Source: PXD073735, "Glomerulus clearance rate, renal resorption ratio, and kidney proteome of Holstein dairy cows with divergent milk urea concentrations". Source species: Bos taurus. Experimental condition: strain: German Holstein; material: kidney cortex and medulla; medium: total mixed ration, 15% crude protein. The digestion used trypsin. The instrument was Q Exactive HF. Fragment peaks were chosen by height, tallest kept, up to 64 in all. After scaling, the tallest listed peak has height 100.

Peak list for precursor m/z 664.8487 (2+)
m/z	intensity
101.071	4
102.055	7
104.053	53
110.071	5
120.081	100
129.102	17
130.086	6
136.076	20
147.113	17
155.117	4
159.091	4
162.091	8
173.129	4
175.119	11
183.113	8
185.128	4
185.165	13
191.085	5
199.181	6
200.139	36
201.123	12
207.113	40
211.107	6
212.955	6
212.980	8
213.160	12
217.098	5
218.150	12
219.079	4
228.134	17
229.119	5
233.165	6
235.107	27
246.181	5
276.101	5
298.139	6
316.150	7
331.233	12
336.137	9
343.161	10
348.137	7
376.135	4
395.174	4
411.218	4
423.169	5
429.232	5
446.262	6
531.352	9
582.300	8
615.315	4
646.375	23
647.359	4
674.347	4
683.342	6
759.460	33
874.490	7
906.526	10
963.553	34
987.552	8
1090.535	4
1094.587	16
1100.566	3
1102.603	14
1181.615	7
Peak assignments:
147.113 → y1 +K
218.150 → y2 +A
331.233 → y3 +I
531.352 → y5 +SI
646.375 → y6 +D
759.460 → y7 +I
906.526 → y8 +F
963.553 → y9 +G
1094.587 → y10 +M
1181.615 → y11 +S
235.107 → b2 +FS
423.169 → b4 +MG
129.102 → y1-H2O
130.086 → y1-NH3
200.139 → y2-H2O
201.123 → y2-NH3
217.098 → b2-H2O
348.137 → b3-H2O
207.113 → a2
395.174 → a4
185.128 → int. IA
191.085 → int. SM-CO
219.079 → int. SM
229.119 → int. ID
276.101 → int. SMG
298.139 → int. IDS-H2O
316.150 → int. IDS
336.137 → int. MGF
429.232 → int. IDSI
104.053 → Imm-M
120.081 → Imm-F
Proposed peptide: FSMGFIDSIIAK
Confidence: secure, 99%
Elemental formula: C62H97N13O17S | Mass error: -1.3 ppm | Intensity explained: 69% | Bond coverage: 10 of 11 | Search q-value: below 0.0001 | Neutral mass: 1327.683 Da